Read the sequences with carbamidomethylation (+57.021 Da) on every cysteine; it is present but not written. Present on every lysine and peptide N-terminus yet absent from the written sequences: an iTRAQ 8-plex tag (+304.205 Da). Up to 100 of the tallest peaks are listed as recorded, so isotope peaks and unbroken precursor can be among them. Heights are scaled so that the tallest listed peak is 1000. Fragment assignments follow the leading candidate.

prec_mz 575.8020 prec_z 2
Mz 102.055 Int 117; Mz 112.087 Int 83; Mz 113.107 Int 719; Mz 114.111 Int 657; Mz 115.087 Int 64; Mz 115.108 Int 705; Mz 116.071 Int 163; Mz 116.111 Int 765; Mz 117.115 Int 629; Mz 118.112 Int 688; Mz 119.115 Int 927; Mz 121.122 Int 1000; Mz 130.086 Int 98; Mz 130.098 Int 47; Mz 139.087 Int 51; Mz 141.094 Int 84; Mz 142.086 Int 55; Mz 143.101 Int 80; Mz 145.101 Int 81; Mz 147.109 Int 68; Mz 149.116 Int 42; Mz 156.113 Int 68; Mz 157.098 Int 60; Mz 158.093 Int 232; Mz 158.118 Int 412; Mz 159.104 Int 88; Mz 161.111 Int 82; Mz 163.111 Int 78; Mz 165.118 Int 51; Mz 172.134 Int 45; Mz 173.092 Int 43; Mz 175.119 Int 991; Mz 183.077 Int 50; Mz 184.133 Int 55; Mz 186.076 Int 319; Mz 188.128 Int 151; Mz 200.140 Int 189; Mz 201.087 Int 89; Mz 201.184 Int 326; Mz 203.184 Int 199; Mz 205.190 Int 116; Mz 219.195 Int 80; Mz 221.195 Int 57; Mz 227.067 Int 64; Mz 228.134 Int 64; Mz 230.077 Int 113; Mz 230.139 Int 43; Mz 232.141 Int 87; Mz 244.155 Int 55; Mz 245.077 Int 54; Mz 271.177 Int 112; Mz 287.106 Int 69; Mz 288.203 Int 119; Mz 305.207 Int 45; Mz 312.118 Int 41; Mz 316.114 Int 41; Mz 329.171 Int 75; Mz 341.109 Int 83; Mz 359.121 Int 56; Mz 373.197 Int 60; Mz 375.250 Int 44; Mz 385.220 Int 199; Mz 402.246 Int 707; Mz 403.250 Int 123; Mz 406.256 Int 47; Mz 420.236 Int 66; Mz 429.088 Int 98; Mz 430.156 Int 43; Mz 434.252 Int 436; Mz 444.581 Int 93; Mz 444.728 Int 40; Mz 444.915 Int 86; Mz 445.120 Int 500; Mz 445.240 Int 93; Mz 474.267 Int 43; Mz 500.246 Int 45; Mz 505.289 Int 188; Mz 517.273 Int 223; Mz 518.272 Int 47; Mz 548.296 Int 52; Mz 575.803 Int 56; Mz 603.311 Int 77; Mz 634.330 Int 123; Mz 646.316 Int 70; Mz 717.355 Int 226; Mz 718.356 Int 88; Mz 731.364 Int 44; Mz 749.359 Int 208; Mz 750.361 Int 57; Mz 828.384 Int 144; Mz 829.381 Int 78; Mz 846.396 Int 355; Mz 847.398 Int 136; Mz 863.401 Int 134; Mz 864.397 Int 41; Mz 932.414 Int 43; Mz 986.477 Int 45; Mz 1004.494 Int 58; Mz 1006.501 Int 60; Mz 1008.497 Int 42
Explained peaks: 102.055 [immonium E]; 112.087 [immonium R-NH3]; 113.107 [reporter ion]; 114.111 [reporter ion]; 115.108 [reporter ion]; 116.111 [reporter ion]; 117.115 [reporter ion]; 118.112 [reporter ion]; 119.115 [reporter ion]; 121.122 [reporter ion]; 158.093 [y1-NH3]; 173.092 [internal AE-CO]; 175.119 [y1]; 183.077 [internal AE-H2O]; 200.140 [internal NL-CO]; 201.087 [internal AE]; 227.067 [internal ED-H2O]; 228.134 [internal NL]; 230.077 [internal DN]; 245.077 [internal ED]; 271.177 [y2-NH3]; 288.203 [y2]; 305.207 [whole tag]; 316.114 [internal AED]; 341.109 [internal EDN-H2O]; 359.121 [internal EDN]; 385.220 [y3-NH3]; 402.246 [y3]; 403.250 [y3 13C]; 406.256 [a1]; 430.156 [internal AEDN]; 434.252 [b1]; 500.246 [y4-NH3]; 505.289 [b2]; 517.273 [y4]; 518.272 [y4 13C]; 575.803 [parent^2]; 634.330 [b3]; 646.316 [y5]; 717.355 [y6]; 718.356 [y6 13C]; 731.364 [b4-H2O]; 749.359 [b4]; 750.361 [b4 13C]; 846.396 [b5-NH3]; 847.398 [b5-NH3 13C]; 863.401 [b5]; 864.397 [b5 13C]
Candidates: {"EAEDNLR": 0.50, "EAEDNIR": 0.50}
Precursor neutral mass: 1149.589 Da

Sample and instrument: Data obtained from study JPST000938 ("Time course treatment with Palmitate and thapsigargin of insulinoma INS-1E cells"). Sample from Rattus rattus. Recorded for this sample: material: INS-1E insulinoma cells; strain: INS-1E. The digesting enzyme was trypsin. Instrument used: LTQ Orbitrap Velos. Fragmentation used: HCD.